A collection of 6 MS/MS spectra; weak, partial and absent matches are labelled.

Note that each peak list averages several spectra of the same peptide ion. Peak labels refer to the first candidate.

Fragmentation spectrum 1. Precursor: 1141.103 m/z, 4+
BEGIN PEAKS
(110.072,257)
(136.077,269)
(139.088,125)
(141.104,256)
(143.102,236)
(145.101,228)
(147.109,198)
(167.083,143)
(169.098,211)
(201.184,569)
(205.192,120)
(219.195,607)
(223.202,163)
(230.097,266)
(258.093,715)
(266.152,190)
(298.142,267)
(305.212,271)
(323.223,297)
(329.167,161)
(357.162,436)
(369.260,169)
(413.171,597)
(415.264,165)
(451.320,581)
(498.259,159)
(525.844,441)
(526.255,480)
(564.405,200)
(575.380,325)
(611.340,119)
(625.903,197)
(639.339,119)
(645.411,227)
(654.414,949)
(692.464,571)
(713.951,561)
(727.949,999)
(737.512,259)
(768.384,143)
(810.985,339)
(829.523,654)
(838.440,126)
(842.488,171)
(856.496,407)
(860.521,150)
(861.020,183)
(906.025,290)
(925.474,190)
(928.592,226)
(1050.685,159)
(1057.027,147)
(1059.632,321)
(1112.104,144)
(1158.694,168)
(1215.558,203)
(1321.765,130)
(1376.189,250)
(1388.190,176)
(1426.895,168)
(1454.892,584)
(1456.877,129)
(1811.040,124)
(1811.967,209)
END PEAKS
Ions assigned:
mz,ion
451.320,y1 +K(+304.21)
564.405,y2 +L
692.464,y4 +GA
829.523,y5 +H
415.264,y5^2
928.592,y6 +V
1059.632,y7 +M
1158.694,y8 +V
1321.765,y9 +Y
1057.027,y17^2
1376.189,y23^2
737.512,b1 +(+304.21)-K(+304.21)
369.260,b1^2
1050.685,b4 +LAE
525.844,b4^2
575.380,b5^2 +V
625.903,b6^2 +T
654.414,b7^2 +G
1454.892,b8 +F
727.949,b8^2
856.496,b10^2 +PC(+57.02)
1811.040,b11 +V
906.025,b11^2
1112.104,b15^2
645.411,b7-18^2
1426.895,a8
141.104,internal PA-28
169.098,internal PA
230.097,internal PC(+57.02)-28
258.093,internal PC(+57.02)
298.142,internal PAE
357.162,internal PC(+57.02)V
413.171,internal PAED
526.255,internal PAEDL
639.339,internal PAEDLI
110.072,imm H
136.077,imm Y
305.212,tag ion
Proposed peptide: (+304.21)-K(+304.21)LAEVTGFPC(+57.02)VPAEDLIEATSDC(+57.02)GAYVMVHGALK(+304.21), probability 99%
Theoretical neutral mass: 4560.3835 Da
Matched intensity: 69%
From protein: Aspartate ammonia-lyase (aspA, P0AC38)

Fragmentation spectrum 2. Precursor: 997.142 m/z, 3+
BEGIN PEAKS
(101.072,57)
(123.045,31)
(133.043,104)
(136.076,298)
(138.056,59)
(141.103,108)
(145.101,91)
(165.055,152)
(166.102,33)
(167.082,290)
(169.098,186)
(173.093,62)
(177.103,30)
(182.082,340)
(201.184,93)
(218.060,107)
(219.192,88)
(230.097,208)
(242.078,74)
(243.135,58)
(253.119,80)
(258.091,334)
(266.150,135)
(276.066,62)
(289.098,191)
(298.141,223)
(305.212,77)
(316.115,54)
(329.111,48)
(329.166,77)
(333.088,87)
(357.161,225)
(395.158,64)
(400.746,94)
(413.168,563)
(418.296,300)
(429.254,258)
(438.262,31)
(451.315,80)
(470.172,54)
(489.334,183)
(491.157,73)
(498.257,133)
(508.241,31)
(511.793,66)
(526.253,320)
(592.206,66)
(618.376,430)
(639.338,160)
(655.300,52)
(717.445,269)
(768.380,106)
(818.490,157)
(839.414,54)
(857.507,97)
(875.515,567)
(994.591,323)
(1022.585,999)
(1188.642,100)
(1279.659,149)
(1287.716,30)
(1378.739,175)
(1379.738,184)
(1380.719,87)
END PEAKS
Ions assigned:
mz,ion
182.082,y1 +Y
253.119,y2 +A
470.172,y4 +C(+57.02)G
418.296,b1 +(+304.21)-L
489.334,b2 +A
618.376,b3 +E
717.445,b4 +V
818.490,b5 +T
875.515,b6 +G
1022.585,b7 +F
1279.659,b9 +PC(+57.02)
1378.739,b10 +V
857.507,b6-18
994.591,a7
289.098,internal C(+57.02)GA
298.141,internal PAE
316.115,internal AED
333.088,internal DC(+57.02)G
357.161,internal PC(+57.02)V
413.168,internal PAED
526.253,internal PAEDL
639.338,internal PAEDLI
133.043,imm C(cam)
136.076,imm Y
305.212,tag ion
1379.738,b10 isotope
1380.719,b10 2nd isotope
Proposed peptide: (+304.21)-LAEVTGFPC(+57.02)VPAEDLIEATSDC(+57.02)GAY, probability 99%
Theoretical neutral mass: 2988.4039 Da
Matched intensity: 65%
From protein: Aspartate ammonia-lyase (aspA, P0AC38)

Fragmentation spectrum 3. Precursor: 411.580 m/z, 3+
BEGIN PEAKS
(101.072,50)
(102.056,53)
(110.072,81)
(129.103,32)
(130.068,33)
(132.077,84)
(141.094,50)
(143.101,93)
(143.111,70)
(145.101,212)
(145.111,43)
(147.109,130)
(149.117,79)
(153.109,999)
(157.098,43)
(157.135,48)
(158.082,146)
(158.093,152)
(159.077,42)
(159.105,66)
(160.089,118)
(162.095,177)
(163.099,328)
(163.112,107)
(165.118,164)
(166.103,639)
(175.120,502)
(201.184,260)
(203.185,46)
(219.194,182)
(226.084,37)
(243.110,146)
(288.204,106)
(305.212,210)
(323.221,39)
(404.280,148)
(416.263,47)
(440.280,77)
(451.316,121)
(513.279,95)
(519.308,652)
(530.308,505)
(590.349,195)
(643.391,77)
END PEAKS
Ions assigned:
mz,ion
175.120,y1 +R
288.204,y2 +L
416.263,y3 +Q
530.308,y4 +N
643.391,y5 +I
404.280,b1 +(+304.21)-V
519.308,b2 +D
590.349,b3 +A
158.093,y1-17
513.279,y4-17
101.072,imm Q
305.212,tag ion
Proposed peptide: (+304.21)-VDAINQLR, probability 99%
Theoretical neutral mass: 1231.7191 Da
Matched intensity: 37%
From protein: Aspartate ammonia-lyase (aspA, P0AC38)

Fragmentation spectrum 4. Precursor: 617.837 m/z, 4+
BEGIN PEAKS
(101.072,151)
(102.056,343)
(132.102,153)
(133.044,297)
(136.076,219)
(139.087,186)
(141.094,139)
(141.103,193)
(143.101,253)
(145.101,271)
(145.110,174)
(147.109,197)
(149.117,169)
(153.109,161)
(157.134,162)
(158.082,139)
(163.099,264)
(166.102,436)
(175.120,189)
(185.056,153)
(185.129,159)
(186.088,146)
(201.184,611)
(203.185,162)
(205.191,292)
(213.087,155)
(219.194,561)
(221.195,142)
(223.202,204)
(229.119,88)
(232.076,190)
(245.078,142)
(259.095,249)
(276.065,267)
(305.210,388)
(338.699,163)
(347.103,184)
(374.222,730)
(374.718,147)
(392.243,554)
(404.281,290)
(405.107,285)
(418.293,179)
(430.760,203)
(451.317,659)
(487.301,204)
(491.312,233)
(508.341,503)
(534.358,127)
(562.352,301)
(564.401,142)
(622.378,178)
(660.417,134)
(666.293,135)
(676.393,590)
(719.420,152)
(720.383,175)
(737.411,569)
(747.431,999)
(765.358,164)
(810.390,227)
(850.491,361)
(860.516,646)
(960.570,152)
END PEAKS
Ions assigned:
mz,ion
451.317,y1 +K(+304.21)
508.341,y2 +G
622.378,y3 +N
737.411,y4 +N(+0.98)
850.491,y5 +L
392.243,b1 +(+304.21)-S
491.312,b2 +V
562.352,b3 +A
676.393,b4 +N
747.431,b5 +A
860.516,b6 +I
720.383,y4-17
534.358,a3
347.103,internal AC(+57.02)D
405.107,internal C(+57.02)DE
102.056,imm E
133.044,imm C(cam)
305.210,tag ion
Proposed peptide: (+304.21)-SVANAIIAAC(+57.02)DEVLN(+0.98)NGK(+304.21), probability 60% / (+304.21)-SVANAIIAAC(+57.02)DEVLNN(+0.98)GK(+304.21), probability 40%
From protein: Aspartate ammonia-lyase (aspA, P0AC38)

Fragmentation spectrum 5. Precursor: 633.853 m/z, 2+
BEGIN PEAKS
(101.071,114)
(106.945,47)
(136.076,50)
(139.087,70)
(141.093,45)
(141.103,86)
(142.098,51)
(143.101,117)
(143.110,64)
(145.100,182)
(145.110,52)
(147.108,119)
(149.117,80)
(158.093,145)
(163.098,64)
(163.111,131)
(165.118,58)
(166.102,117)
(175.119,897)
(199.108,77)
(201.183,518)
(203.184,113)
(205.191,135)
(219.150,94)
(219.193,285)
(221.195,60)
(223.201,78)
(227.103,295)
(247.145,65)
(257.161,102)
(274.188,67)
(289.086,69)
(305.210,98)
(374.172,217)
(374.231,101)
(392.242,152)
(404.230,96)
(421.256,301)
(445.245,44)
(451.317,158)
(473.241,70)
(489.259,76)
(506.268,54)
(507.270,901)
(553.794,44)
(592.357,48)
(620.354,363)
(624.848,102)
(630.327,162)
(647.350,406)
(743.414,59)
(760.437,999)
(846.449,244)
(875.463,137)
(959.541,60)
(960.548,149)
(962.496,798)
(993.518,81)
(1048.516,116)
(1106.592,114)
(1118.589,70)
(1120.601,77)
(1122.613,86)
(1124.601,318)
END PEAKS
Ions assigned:
mz,ion
175.119,y1 +R
274.188,y2 +V
421.256,y3 +F
647.350,y5 +PE
760.437,y6 +I
875.463,y7 +D
392.242,b1 +(+304.21)-S
507.270,b2 +D
620.354,b3 +I
846.449,b5 +PE
993.518,b6 +F
158.093,y1-17
257.161,y2-17
404.230,y3-17
630.327,y5-17
743.414,y6-17
489.259,b2-18
592.357,a3
624.848,parent-18^2
199.108,internal PE-28
219.150,internal FV-28
227.103,internal PE
247.145,internal FV
374.172,internal PEF
473.241,internal PEFV
305.210,tag ion
Proposed peptide: (+304.21)-SDIPEFVR, probability 99%
Theoretical neutral mass: 1265.6923 Da
Matched intensity: 56%
From protein: Aspartate ammonia-lyase (aspA, P0AC38)

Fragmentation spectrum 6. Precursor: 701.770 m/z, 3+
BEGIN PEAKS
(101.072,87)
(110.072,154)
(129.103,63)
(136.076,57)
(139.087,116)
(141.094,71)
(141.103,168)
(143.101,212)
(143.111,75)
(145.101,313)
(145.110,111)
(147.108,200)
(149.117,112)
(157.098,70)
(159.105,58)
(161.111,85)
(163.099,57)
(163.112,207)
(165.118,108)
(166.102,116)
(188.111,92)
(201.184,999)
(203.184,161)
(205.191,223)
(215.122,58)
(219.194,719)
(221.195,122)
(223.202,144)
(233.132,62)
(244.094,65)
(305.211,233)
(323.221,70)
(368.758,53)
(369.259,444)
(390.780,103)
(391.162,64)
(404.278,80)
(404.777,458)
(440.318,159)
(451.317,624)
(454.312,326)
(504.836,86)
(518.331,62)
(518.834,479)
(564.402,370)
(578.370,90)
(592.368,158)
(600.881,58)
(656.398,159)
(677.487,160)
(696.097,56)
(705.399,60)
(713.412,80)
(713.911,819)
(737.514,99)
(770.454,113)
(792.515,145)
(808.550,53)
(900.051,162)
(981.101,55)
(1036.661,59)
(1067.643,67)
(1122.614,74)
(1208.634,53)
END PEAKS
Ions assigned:
mz,ion
451.317,y1 +K(+304.21)
564.402,y2 +L
677.487,y3 +I
792.515,y4 +D
1067.643,y6 +FQ
737.514,b1 +(+304.21)-K(+304.21)
369.259,b1^2
808.550,b2 +A
404.777,b2^2
454.312,b3^2 +V
1036.661,b4 +E
518.834,b4^2
592.368,b5^2 +F
656.398,b6^2 +Q
713.911,b7^2 +D
770.454,b8^2 +I
705.399,b7-17^2
696.097,parent-17^3
244.094,internal QD
391.162,internal FQD
101.072,imm Q
305.211,tag ion
Proposed peptide: (+304.21)-K(+304.21)AVEFQDILK(+304.21), probability 99%
Theoretical neutral mass: 2102.2868 Da
Matched intensity: 45%
From protein: Aspartate ammonia-lyase (aspA, P0AC38)

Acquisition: The sample originates from Escherichia coli. The fragments were produced by HCD.